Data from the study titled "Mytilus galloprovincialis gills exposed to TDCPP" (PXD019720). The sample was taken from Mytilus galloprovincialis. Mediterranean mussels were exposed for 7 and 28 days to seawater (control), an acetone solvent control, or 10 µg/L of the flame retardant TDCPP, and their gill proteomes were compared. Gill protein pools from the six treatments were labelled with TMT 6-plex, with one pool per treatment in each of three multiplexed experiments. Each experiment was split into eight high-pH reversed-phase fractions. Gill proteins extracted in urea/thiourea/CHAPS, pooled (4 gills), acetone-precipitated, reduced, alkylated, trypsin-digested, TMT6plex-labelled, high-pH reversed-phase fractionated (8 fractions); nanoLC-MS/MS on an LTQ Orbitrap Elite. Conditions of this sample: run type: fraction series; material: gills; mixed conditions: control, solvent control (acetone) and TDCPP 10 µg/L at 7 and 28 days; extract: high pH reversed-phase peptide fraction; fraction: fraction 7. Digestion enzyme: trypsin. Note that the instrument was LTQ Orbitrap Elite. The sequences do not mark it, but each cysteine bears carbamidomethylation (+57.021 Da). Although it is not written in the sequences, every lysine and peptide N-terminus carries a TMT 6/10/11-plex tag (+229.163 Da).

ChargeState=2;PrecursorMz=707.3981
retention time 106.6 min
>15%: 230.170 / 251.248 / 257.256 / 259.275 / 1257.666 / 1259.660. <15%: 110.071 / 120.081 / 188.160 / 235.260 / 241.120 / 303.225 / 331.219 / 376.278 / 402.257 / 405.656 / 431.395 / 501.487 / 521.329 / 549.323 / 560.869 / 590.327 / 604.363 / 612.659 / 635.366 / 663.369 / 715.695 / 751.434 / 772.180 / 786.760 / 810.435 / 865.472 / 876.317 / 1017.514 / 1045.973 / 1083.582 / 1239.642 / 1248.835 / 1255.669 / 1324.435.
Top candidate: TAFNFNNK
Match confidence: 99%
Share of listed intensity explained: 26%
Bond coverage: 6 of 7
Organism: Mytilus galloprovincialis
Observed mass: 1412.782 Da
Residues whose order the peaks leave open: none
Annotation: 230.170 -> intact tag, 331.219 -> b1, 865.472 -> y5, 402.257 -> b2, 376.278 -> y1, 663.369 -> b4, 1083.582 -> y7, 751.434 -> y4, 303.225 -> a1, 120.081 -> imm. F, 604.363 -> y3, 549.323 -> b3, 810.435 -> b5, 521.329 -> a3